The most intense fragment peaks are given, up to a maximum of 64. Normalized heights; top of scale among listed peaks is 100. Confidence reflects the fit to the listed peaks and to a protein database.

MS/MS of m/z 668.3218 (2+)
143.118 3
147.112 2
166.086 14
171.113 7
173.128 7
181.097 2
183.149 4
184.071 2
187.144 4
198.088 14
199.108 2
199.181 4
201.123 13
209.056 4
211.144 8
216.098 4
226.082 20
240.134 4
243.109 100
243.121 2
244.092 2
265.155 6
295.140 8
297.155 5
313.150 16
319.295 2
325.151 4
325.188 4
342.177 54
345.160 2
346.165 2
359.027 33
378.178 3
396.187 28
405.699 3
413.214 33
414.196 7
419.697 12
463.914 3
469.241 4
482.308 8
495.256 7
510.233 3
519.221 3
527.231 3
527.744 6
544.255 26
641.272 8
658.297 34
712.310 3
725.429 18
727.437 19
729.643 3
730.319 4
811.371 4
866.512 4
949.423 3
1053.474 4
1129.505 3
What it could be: {"NQVAMNPTNTVF": "99%"}
Molecular formula: C57H90N16O19S | Error: +0.1 ppm | Matched intensity: 68% | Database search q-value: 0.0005 | Protein match: Heat shock cognate 71 kDa protein (Hspa8, P63017) | Neutral mass: 1334.629 Da | Residues the ladder does not order: N1-Q2, P7-T10
Assignments:
143.118: internal-VA-CO
166.086: y1
171.113: internal-VA
173.128: internal-TV-CO
181.097: internal-PT-H2O
198.088: internal-TN-H2O
199.108: internal-PT
201.123: internal-TV
216.098: internal-TN
226.082: b2-NH3
243.109: b2
265.155: y2
295.140: internal-NPT-H2O
313.150: internal-NPT
325.151: b3-NH3
342.177: b3
396.187: b4-NH3
413.214: b4
414.196: internal-PTNT
527.231: b5-NH3
544.255: b5
641.272: b6-NH3
658.297: b6
1053.474: b10-H2O

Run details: The sample is from Mus musculus. Recorded for this sample: material: RNA pull-down eluate from differentiated neuronal cell lysate; extract: desthiobiotinylated RNA affinity purification. The protease here was trypsin. Data were collected on Q Exactive HF. Multiply charged fragments may be listed at their singly charged m/z, since the data were charge-deconvoluted.